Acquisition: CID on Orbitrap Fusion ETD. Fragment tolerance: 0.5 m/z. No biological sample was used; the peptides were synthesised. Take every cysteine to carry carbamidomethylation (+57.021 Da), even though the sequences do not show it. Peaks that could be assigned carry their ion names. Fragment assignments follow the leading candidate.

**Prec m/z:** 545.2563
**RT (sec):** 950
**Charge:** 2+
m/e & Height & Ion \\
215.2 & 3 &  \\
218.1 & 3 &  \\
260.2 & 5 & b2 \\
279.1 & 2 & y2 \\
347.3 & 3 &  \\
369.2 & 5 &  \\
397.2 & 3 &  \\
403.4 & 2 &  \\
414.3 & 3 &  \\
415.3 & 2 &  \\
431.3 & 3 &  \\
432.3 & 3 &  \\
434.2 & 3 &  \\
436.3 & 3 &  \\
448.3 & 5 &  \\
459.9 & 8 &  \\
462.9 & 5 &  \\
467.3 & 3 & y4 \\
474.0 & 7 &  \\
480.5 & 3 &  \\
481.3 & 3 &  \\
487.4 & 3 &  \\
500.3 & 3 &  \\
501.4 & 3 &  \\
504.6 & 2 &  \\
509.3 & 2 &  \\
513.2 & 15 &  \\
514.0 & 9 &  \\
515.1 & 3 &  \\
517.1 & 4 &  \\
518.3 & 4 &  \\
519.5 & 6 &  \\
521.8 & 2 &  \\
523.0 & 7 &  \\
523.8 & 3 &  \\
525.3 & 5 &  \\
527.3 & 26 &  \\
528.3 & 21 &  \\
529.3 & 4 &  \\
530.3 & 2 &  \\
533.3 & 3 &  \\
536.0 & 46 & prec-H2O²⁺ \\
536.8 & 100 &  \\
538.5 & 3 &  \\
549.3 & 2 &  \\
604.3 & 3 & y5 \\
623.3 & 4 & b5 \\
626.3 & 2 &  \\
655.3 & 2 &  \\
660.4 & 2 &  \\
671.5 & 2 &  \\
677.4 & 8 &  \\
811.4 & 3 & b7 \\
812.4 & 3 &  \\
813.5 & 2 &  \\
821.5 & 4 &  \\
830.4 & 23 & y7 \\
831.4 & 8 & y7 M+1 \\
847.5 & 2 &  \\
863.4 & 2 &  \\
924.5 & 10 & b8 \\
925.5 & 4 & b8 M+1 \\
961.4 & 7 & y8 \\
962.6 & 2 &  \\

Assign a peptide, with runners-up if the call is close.
1. KMPEHSTLM(+15.99) [very strong, 98%]

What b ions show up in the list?
b2, b5, b7 and b8.

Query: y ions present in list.
y2, y4, y5, y7 and y8.